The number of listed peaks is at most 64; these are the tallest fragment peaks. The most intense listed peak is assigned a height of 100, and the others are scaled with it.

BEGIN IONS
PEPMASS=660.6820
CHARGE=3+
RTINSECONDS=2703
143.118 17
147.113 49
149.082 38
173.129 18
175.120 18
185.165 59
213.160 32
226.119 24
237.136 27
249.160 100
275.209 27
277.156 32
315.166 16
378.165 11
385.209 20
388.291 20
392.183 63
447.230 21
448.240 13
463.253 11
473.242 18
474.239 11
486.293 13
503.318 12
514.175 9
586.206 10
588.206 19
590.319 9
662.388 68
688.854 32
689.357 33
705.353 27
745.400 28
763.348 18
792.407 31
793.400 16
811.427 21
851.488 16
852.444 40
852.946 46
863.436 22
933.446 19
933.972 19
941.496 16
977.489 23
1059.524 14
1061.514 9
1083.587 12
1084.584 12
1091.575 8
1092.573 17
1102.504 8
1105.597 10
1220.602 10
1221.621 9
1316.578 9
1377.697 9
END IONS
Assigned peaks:
- y1 +K, 147.113
- y2 +K, 275.209
- y3 +I, 388.291
- y4 +D, 503.318
- y7 +SSD, 792.407
- y8 +A, 863.436
- y9 +N, 977.489
- y10 +K, 1105.597
- y11 +D, 1220.602
- y13++ +GV, 688.854
- y14++ +L, 745.400
- y16++ +DV, 852.444
- y17++ +Y, 933.972
- b2 +LY, 277.156
- b3 +D, 392.183
- y4-NH3, 486.293
- b4-H2O, 473.242
- a2, 249.160
- internal VL-CO, 185.165
- internal VL, 213.160
- internal YDV, 378.165
- internal DVLG, 385.209
- y13++ iso1, 689.357
- y16++ iso1, 852.946
Best match: LYDVLGVDKNASSDDIKK
Probability correct: 99%
Elemental formula: C86H142N22O31; Precursor error: +1.5 ppm; Bonds covered: 14 of 17; Species: Plasmodium falciparum; Observed mass: 1979.024 Da; Residues whose order the peaks leave open: G6-V7, S12-D14

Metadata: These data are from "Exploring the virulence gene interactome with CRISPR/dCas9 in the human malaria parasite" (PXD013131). Species: Plasmodium falciparum 3D7. The study identifies proteins associated with var virulence gene regulatory elements in Plasmodium falciparum by targeting a tagged, catalytically inactive Cas9 to var promoters or introns, cross-linking, and immunoprecipitating chromatin for label-free proteomics. A non-targeted dCas9 strain served as background control, with replicate immunoprecipitations per strain. Conditions of this sample: strain: 3D7. Proteins were digested with trypsin. Fragmentation by HCD; spectra measured on Q Exactive HF-X.